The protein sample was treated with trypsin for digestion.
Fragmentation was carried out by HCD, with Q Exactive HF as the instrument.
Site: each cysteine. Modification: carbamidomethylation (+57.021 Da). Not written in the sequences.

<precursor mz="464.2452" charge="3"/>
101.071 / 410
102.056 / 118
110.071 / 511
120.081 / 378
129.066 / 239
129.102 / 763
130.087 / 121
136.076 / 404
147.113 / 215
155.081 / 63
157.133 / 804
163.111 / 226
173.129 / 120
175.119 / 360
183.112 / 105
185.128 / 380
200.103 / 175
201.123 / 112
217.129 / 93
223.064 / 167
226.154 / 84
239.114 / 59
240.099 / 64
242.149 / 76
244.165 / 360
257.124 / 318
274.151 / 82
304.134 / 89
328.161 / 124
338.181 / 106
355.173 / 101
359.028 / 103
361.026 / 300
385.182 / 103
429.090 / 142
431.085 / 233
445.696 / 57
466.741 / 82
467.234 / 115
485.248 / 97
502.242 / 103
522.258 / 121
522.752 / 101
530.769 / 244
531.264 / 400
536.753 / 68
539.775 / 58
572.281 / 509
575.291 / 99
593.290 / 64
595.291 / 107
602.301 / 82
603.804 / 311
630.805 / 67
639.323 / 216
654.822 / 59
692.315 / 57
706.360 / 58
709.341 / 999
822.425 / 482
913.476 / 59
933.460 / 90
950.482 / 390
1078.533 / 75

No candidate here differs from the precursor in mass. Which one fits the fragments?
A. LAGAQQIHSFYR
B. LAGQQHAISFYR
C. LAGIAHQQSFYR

A (LAGAQQIHSFYR).

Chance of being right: 99%
Fragment ions:
mz,ion
175.119,y1+
338.181,y2+
485.248,y3+
572.281,y4+
709.341,y5+
355.173,y5++
822.425,y6+
950.482,y7+
1078.533,y8+
539.775,y8++
575.291,y9++
603.804,y10++
639.323,y11++
185.128,b2+
242.149,b3+
692.315,y5-NH3+
933.460,y7-NH3+
466.741,y7-H2O++
467.234,y7-NH3++
530.769,y8-H2O++
531.264,y8-NH3++
595.291,y10-NH3++
630.805,y11-NH3++
157.133,a2+
129.066,internal AG
200.103,internal AQ
257.124,internal QQ
328.161,internal AQQ
385.182,internal GAQQ
101.071,Q immonium
110.071,H immonium
120.081,F immonium
136.076,Y immonium